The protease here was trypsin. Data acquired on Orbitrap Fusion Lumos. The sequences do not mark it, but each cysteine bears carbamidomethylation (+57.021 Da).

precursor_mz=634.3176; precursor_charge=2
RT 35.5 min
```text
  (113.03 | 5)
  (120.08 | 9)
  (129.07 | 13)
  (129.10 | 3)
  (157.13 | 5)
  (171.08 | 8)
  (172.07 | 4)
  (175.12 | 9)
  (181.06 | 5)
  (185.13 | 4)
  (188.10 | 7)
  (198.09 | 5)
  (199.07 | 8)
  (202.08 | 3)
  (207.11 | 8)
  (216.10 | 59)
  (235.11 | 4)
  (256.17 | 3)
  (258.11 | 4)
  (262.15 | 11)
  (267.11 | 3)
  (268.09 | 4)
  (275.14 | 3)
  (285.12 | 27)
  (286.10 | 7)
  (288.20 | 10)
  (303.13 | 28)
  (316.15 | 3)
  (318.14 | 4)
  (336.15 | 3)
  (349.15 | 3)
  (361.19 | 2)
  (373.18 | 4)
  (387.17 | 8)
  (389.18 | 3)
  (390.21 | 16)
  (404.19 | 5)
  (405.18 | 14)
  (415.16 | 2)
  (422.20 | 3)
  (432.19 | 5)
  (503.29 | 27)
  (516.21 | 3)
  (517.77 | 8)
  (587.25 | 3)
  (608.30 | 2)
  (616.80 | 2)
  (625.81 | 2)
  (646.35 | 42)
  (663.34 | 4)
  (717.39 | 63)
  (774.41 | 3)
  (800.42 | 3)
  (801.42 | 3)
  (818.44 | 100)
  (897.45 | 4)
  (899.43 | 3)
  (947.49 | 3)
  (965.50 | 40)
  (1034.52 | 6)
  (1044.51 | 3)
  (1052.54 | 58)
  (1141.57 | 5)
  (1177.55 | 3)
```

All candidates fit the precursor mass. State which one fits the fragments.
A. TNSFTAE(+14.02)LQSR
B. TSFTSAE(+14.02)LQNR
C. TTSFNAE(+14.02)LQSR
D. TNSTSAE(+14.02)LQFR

Chosen: A (TNSFTAE(+14.02)LQSR). The number of matched b and y ions is 11 for A, 2 for B, 6 for C and 5 for D.

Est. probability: 90%
Interpreted peaks: y7 818.44, y6 717.39, b2 216.10, y9 1052.54, y5 646.35, y8 965.50, b3 303.13, y4 503.29, b3-H2O 285.12, y3 390.21, y2 262.15, y1 175.12, immonium F 120.08, b2-NH3 199.07, internal SF-CO 207.11, y9-H2O²⁺ 517.77, b3-NH3 286.10, a2 188.10, y9-H2O 1034.52, b4-H2O 432.19, b2-H2O 198.09, internal SF 235.11, internal SFT-H2O 318.14, y3-NH3 373.18, internal NS 202.08, internal TAE(+14.02) 316.15, y7-H2O 800.42, a3 275.14, internal NSF 349.15, y8-H2O 947.49, internal SFT 336.15, y7-NH3 801.42, prec-NH3²⁺ 625.81